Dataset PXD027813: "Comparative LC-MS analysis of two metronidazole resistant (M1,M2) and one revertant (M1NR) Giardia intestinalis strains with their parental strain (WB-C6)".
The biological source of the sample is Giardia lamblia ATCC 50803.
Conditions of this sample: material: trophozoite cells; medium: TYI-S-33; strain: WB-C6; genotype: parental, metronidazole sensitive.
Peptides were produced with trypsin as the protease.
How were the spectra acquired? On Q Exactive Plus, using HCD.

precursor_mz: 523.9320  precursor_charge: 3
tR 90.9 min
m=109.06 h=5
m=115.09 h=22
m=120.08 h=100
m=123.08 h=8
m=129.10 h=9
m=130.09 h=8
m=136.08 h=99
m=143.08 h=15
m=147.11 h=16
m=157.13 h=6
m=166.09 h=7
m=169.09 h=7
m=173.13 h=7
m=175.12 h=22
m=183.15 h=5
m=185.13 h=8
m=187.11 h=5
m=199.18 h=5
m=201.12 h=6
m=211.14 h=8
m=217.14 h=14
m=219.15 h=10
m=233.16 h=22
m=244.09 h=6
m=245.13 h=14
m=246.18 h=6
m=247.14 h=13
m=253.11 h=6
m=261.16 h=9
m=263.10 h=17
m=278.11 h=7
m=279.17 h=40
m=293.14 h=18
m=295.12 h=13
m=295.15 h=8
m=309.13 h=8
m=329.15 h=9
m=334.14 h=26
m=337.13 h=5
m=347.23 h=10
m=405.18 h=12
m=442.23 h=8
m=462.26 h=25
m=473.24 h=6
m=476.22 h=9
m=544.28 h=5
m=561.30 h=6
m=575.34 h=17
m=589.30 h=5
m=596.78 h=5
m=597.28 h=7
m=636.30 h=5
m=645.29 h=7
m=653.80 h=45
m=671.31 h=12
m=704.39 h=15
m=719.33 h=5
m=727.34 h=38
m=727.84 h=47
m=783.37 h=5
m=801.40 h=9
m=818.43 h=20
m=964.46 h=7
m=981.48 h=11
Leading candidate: AAFDALYNEIDTVK, 0.99
Formula: C71H108N16O24
Bond coverage: 11 of 13
Source protein: Threonine dehydratase (GL50803_0012108, A8BFR5)
Protein positions: 241-254
Observed mass: 1568.774 Da
Residues the ladder does not order: F3-D4
Peak assignments: 147.11 (y(1)), 246.18 (y(2)), 347.23 (y(3)), 462.26 (y(4)), 575.34 (y(5)), 704.39 (y(6)), 818.43 (y(7)), 981.48 (y(8)), 143.08 (b(2)), 405.18 (b(4)), 476.22 (b(5)), 589.30 (b(6)), 129.10 (y(1)-H2O), 130.09 (y(1)-NH3), 279.17 (y(5)-H2O²⁺), 801.40 (y(7)-NH3), 964.46 (y(8)-NH3), 115.09 (a(2)), 561.30 (a(6)), 157.13 (internal AL-CO), 173.13 (internal TV-CO), 185.13 (internal AL), 201.12 (internal TV), 244.09 (internal NE), 263.10 (internal FD), 278.11 (internal YN), 334.14 (internal AFD), 120.08 (immonium F), 136.08 (immonium Y)